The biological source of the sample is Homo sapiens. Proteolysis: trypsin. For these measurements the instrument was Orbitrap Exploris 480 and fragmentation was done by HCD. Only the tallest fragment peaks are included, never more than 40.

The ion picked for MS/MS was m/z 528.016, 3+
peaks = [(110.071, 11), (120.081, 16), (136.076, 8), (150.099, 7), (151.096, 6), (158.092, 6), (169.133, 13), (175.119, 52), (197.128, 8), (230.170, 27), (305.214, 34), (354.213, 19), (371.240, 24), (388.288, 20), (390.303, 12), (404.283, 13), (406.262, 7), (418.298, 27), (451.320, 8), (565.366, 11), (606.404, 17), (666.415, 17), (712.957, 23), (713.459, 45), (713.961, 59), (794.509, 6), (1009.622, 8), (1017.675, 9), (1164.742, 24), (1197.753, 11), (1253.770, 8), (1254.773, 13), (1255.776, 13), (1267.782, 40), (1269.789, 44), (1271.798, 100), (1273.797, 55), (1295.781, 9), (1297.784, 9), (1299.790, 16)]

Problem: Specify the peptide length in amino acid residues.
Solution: The peptide has 8 residues.

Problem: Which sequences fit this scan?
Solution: [TMTpro]-IFTLK[TMTpro]PVR
Confidence in the match: almost certain

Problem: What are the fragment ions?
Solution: 120.081 -> imm(F), 158.092 -> y(1)-NH3, 175.119 -> y(1), 305.214 -> intact tag, 354.213 -> y(3)-NH3, 371.240 -> y(3), 390.303 -> a(1), 418.298 -> b(1), 565.366 -> b(2), 606.404 -> b(5)++, 666.415 -> b(3), 794.509 -> int. FTLK[TMTpro], 1017.675 -> y(6), 1164.742 -> y(7)